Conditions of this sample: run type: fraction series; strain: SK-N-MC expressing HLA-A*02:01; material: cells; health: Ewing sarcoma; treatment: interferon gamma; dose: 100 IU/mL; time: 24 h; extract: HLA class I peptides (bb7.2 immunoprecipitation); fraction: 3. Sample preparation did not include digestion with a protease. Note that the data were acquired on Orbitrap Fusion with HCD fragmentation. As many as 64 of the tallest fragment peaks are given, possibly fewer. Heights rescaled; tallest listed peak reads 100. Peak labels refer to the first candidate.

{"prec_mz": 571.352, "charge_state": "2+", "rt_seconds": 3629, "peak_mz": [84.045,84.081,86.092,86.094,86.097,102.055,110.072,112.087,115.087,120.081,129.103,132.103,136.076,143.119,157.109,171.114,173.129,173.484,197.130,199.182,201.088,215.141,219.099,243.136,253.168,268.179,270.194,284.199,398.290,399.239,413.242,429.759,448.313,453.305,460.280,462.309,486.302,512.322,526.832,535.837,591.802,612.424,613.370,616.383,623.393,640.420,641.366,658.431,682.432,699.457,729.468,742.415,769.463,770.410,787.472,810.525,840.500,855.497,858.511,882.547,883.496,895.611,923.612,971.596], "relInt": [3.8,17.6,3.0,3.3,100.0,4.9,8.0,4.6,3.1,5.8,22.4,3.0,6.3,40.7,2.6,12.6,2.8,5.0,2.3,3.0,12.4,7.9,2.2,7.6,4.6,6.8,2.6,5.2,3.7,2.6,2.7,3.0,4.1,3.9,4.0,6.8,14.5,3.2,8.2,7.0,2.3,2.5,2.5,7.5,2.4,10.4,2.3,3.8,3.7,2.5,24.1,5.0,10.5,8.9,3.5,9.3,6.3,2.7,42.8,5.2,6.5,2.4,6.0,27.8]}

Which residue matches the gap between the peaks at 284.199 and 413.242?
A residue mass of 129.043, that of glutamate (E), matches the observed gap of 129.043.

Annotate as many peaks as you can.
m/z 219.10: y2
m/z 460.28: y4
m/z 616.38: y5
m/z 729.47: y6
m/z 858.51: y7
m/z 429.76: y7^2+
m/z 971.60: y8
m/z 486.30: y8^2+
m/z 171.11: b2
m/z 284.20: b3
m/z 413.24: b4
m/z 682.43: b6
m/z 810.53: b7
m/z 923.61: b8
m/z 462.31: b8^2+
m/z 526.83: b9^2+
m/z 201.09: y2-H2O
m/z 840.50: y7-H2O
m/z 453.31: b8-H2O^2+
m/z 143.12: a2
m/z 895.61: a8
m/z 215.14: int IE-CO
m/z 243.14: int IE
m/z 270.19: int LR
m/z 398.29: int LRK
m/z 399.24: int ELR
m/z 512.32: int IELR
m/z 84.05: E-H2O immonium
m/z 84.08: K-NH3 immonium
m/z 86.10: L/I immonium
m/z 102.06: E immonium
m/z 112.09: R-NH3 immonium

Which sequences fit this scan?
  GLIELRKLEA | high

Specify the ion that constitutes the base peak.
m/z 86.097 is labelled L/I immonium, which refers to the immonium ion of leucine or isoleucine.

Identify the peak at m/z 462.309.
m/z 462.309 is b8^2+: the first 8 residues (GLIELRKL), charge 2+.

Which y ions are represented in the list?
y2, y4, y5, y6, y7 and y8.